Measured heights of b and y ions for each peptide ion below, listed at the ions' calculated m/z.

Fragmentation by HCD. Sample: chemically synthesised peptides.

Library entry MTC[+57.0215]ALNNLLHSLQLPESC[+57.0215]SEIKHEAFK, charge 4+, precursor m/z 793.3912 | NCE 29
147.11 / 33 <y1>
183.11 / 6 <y3++>
233.10 / 44 <b2>
294.18 / 17 <y2>
365.22 / 17 <y3>
393.13 / 17 <b3>
464.16 / 17 <b4>
494.26 / 11 <y4>
521.25 / 11 <y13+++>
544.79 / 11 <y9++>
624.81 / 6 <y10++>
631.32 / 28 <y5>
668.32 / 28 <y11++>
714.02 / 11 <y18+++>
732.84 / 6 <y12++>
748.87 / 6 <b13++>
759.41 / 22 <y6>
781.37 / 100 <y13++>
789.41 / 22 <y20+++>
805.41 / 11 <b14++>
827.42 / 6 <y21+++>
837.91 / 17 <y14++>
901.94 / 11 <y15++>
903.13 / 22 <y23+++>
926.81 / 28 <y24+++>
958.48 / 11 <y16++>
980.16 / 17 <y25+++>
1001.54 / 22 <y8>
1002.00 / 22 <y17++>
1013.84 / 6 <y26+++>
1070.53 / 22 <y18++>
1088.57 / 17 <y9>
1127.07 / 11 <y19++>
1240.63 / 11 <y21++>
1248.60 / 11 <y10>
1335.64 / 11 <y11>
1561.73 / 22 <y13>

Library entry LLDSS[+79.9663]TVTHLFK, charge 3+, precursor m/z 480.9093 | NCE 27
147.11 / 29 <y1>
204.14 / 3 <y3++>
227.18 / 51 <b2>
294.18 / 28 <y2>
342.20 / 6 <b3>
407.27 / 10 <y3>
423.25 / 6 <y7++>
506.75 / 8 <y8++>
544.32 / 15 <y4>
607.78 / 100 <y10++>
645.37 / 36 <y5>
744.44 / 16 <y6>
845.49 / 29 <y7>
1034.46 / 3 <b9>
1099.52 / 3 <y9>

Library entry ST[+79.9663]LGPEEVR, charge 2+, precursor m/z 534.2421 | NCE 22
175.12 / 5 <y1>
269.05 / 18 <b2>
274.19 / 11 <y2>
315.17 / 4 <y5++>
382.14 / 5 <b3>
400.22 / 14 <y7++>
403.23 / 4 <y3>
439.16 / 14 <b4>
629.33 / 41 <y5>
686.35 / 100 <y6>
799.43 / 31 <y7>

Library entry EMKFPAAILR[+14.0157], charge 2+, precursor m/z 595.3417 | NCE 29
189.13 / 3 <y1>
327.72 / 3 <y6++>
389.19 / 3 <b3>
401.25 / 4 <y7++>
465.30 / 5 <y8++>
536.25 / 18 <b4>
557.38 / 3 <y5>
654.43 / 100 <y6>
801.50 / 33 <y7>
929.59 / 7 <y8>

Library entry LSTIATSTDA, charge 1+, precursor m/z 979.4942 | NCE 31
201.12 / 19 <b2>
205.08 / 31 <y2>
302.17 / 100 <b3>
306.13 / 42 <y3>
393.16 / 28 <y4>
415.26 / 39 <b4>
486.29 / 39 <b5>
494.21 / 28 <y5>
565.25 / 28 <y6>
587.34 / 19 <b6>
779.38 / 11 <y8>

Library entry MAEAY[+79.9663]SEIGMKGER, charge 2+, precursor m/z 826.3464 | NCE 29
175.12 / 22 <y1>
203.08 / 43 <b2>
332.13 / 36 <b3>
361.18 / 35 <y3>
403.16 / 16 <b4>
489.28 / 18 <y4>
620.32 / 15 <y5>
625.27 / 10 <y10++>
646.19 / 14 <b5>
660.79 / 38 <y11++>
677.34 / 100 <y6>
725.31 / 21 <y12++>
760.83 / 38 <y13++>
790.42 / 40 <y7>
919.47 / 20 <y8>
1006.50 / 78 <y9>
1249.53 / 29 <y10>
1320.57 / 23 <y11>

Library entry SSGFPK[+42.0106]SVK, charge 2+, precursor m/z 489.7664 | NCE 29
147.11 / 4 <y1>
175.07 / 20 <b2>
232.09 / 12 <b3>
300.69 / 15 <y5++>
333.21 / 7 <y3>
374.22 / 6 <y6++>
379.16 / 3 <b4>
446.25 / 1 <y8++>
503.32 / 3 <y4>
600.37 / 100 <y5>
747.44 / 9 <y6>
804.46 / 42 <y7>
891.49 / 4 <y8>

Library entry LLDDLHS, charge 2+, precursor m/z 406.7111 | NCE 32
227.18 / 19 <b2>
243.11 / 100 <y2>
356.19 / 28 <y3>
471.22 / 13 <y4>
586.25 / 80 <y5>
699.33 / 49 <y6>